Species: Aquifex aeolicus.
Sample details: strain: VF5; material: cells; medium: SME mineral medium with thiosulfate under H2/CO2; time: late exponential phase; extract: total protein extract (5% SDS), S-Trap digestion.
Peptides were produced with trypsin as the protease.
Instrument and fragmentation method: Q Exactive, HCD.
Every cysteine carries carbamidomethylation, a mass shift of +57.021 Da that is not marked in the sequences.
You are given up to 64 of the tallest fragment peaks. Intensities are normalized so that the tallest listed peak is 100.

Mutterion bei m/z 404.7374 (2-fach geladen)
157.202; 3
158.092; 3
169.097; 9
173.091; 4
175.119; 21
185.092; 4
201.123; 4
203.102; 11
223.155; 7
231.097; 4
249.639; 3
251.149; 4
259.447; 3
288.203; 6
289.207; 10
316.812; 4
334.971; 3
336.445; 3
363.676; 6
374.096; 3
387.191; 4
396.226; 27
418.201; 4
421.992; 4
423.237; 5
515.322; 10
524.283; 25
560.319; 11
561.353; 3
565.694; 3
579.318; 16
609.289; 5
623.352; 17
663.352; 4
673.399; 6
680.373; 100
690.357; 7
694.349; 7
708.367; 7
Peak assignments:
- y1, 175.119
- y3, 423.237
- y4, 524.283
- y5, 623.352
- y6, 680.373
- y1-17, 158.092
- y6-17, 663.352
- b2-17, 169.097
- p-17(2+), 396.226
- int TT-18, 185.092
- int VT, 201.123
- int TT, 203.102
Candidate: KGVTTFR
Est. probability: 0.99
Modifications: none | Intensity explained: 60% | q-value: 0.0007 | From protein: Transcription termination/antitermination protein NusG (nusG, O67757) | Position in protein: 81-87 | Species: Aquifex aeolicus | Measured neutral mass: 807.460 Da | Order not fixed by the main ion series: T5-F6